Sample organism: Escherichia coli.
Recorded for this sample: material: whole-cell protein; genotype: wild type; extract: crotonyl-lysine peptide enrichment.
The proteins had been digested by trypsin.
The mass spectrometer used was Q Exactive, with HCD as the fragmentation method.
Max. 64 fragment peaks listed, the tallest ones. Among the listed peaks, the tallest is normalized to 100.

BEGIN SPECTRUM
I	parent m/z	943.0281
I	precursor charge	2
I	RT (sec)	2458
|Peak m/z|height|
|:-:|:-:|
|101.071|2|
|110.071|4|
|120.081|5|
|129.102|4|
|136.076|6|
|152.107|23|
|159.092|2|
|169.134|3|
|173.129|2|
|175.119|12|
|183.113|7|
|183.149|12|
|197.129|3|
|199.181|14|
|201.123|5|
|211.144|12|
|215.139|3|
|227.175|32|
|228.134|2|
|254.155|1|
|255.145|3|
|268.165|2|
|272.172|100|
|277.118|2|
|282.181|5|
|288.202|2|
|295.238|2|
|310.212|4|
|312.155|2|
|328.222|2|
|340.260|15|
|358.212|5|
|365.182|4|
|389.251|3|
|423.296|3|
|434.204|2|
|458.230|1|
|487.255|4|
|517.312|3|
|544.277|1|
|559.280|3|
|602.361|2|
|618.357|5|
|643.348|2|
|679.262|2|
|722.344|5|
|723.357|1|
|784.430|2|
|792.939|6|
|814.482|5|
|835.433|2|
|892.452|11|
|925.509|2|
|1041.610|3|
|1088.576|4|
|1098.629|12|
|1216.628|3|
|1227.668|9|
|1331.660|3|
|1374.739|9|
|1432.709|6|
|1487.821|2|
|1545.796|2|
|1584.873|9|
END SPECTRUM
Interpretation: LLLLTDQK[+68.0262]GLYTADPR
Confidence: 99%
Theoretical neutral mass: 1884.0357 Da
Bond coverage: 12 of 15
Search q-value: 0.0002
Order not shown by the fragments: T12-D14
Annotation: 101.071 -> Imm-Q, 136.076 -> Imm-Y, 175.119 -> y1, 197.129 -> int(LT-H2O), 199.181 -> a2, 215.139 -> int(LT), 227.175 -> b2, 255.145 -> y2-NH3, 272.172 -> y2, 310.212 -> int(LLT-H2O), 328.222 -> int(LLT), 340.260 -> b3, 559.280 -> y5, 722.344 -> y6, 835.433 -> y7, 892.452 -> y8, 1088.576 -> y9, 1216.628 -> y10, 1331.660 -> y11, 1432.709 -> y12, 1545.796 -> y13